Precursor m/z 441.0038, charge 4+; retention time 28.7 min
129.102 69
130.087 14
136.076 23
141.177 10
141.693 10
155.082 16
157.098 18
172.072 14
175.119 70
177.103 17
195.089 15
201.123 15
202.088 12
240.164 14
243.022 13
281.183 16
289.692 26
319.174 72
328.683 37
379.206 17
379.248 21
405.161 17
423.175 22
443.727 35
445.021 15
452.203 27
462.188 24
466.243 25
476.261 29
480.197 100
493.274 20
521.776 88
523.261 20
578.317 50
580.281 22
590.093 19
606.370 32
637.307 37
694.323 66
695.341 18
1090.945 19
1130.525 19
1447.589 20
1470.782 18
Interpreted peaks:
y11 2+	521.776
y1	175.119
y12 2+	578.317
y7 2+	328.683
y9 2+	443.727
b5	606.370
b4-NH3	476.261
b3	379.248
y8 2+	379.206
y3 3+	130.087
Call: KLHNILGVETGGPGGRR
Certainty: almost certain
Chemical formula: C75H129N27O22
Calculated mass: 1759.9805 Da
Bond coverage: 8 of 16
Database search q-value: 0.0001
Protein: Dual specificity tyrosine-phosphorylation-regulated kinase 1A (DYRK1A, Q13627)
Organism: Homo sapiens

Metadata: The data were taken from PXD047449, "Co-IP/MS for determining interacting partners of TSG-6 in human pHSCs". Species: Homo sapiens. Conditions of this sample: material: primary hepatic stellate cells; treatment: vehicle (PBS); time: 1 h; extract: anti-His tag co-immunoprecipitation. The digestion used trypsin. MS2 spectra: HCD, acquired on Orbitrap Fusion.